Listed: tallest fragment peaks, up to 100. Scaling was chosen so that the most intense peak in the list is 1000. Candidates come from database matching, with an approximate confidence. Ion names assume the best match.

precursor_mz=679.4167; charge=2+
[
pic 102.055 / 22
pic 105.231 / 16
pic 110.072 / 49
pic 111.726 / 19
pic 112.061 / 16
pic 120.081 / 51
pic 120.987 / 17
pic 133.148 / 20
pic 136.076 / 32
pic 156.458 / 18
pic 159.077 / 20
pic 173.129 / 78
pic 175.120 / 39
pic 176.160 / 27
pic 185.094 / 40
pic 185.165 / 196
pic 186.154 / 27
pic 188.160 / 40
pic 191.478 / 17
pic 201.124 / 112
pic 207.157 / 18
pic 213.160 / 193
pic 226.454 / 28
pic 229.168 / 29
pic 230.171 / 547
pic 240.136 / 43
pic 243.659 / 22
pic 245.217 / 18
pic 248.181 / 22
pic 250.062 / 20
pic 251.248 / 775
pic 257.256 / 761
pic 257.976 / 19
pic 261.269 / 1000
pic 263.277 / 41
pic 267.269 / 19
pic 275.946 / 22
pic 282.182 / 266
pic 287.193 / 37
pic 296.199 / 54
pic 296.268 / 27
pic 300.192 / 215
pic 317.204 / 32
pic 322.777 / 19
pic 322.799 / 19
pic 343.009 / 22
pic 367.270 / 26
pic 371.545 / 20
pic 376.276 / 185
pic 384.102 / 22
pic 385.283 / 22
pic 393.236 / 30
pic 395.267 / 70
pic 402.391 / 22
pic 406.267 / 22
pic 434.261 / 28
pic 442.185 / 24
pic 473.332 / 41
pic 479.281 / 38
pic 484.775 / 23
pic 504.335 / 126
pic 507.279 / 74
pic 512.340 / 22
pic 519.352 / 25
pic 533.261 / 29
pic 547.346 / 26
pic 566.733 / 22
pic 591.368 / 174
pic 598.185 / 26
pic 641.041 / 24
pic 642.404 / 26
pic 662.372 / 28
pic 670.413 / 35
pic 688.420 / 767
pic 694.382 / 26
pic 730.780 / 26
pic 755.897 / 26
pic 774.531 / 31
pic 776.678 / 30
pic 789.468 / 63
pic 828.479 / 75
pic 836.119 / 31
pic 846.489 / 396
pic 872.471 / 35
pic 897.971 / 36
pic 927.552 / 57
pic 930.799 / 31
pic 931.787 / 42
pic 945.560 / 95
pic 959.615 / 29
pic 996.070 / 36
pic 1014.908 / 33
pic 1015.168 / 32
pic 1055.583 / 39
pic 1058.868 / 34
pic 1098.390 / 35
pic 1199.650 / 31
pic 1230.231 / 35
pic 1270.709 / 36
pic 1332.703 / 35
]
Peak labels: 185.17: a2+; 213.16: b2+; 230.17: whole tag; 282.18: b3-H2O+; 300.19: b3+; 376.28: y1+; 395.27: b4-H2O+; 504.34: y2+; 512.34: b5+; 591.37: y3+; 670.41: b7+; 688.42: y4+; 789.47: y5+; 828.48: y6-H2O+; 846.49: y6+; 927.55: y7-H2O+; 945.56: y7+
Leading candidate: VLSLVGTPSQK(+229.16), 99%
Modifications: a TMT 6/10/11-plex tag on K11
Molecular formula: C58[13C]4H109N14[15N]O18
Calculated monoisotopic mass: 1356.8180 Da
Error: +0.7 ppm
Matched intensity: 41%
Bonds covered: 9 of 10
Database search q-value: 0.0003
Precursor neutral mass: 1356.819 Da

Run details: In terms of species, the sample is from Mytilus galloprovincialis. Sample conditions: run type: fraction series; material: gills; mixed conditions: control, solvent control (acetone) and TDCPP 10 µg/L at 7 and 28 days; extract: high pH reversed-phase peptide fraction; fraction: fraction 5. Protein cleavage by trypsin. MS instrument: LTQ Orbitrap Elite.